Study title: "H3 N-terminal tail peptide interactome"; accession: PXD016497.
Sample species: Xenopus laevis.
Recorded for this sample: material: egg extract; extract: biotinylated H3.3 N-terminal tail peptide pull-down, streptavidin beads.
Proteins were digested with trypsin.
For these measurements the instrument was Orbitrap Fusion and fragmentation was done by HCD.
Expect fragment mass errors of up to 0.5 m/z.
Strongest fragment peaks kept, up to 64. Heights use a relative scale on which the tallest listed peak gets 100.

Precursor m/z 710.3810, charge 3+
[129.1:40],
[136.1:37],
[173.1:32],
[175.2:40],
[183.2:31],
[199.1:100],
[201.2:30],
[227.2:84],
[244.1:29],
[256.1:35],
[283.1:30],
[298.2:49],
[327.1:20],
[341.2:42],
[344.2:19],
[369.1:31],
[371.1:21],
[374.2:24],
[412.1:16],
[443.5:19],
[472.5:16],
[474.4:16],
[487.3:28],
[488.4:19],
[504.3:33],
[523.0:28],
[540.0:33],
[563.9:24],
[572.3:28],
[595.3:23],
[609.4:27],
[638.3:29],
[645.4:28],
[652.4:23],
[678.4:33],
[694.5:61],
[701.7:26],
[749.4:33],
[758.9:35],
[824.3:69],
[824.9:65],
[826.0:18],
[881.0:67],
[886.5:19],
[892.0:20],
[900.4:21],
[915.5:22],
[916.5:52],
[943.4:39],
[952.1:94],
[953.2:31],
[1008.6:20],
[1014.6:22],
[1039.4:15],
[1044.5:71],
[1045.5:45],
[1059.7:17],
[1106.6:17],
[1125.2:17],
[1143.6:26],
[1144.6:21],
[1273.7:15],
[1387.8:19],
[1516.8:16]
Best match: LLAALMEDEVGSGDKLLGAAR, 0.99
PTMs: none
Monoisotopic mass: 2128.1198 Da
Precursor mass error: +0.6 ppm
Matched intensity: 52%
Bonds covered: 14 of 20
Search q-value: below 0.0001
Order not shown by the fragments: D8-E9, G11-S12, G13-D14, K15-L16, G18-A20
Annotated peaks:
199.1	a(2)
952.1	y(19) 2+
227.2	b(2)
1044.5	y(11)
824.3	y(16) 2+
881.0	y(17) 2+
694.5	y(14) 2+
916.5	y(18) 2+
298.2	b(3)
1045.5	y(11) iso1
175.2	y(1)
758.9	y(15) 2+
369.1	b(4)
244.1	y(5) 2+
572.3	y(12) 2+ or b(11) 2+
487.3	y(5)
523.0	y(11) 2+
1143.6	y(12)
701.7	b(14) 2+
374.2	y(4)
595.3	b(6)-H2O
1144.6	y(12) iso1
900.4	y(9)
1008.6	y(20) 2+
1387.8	y(14)
1516.8	y(15)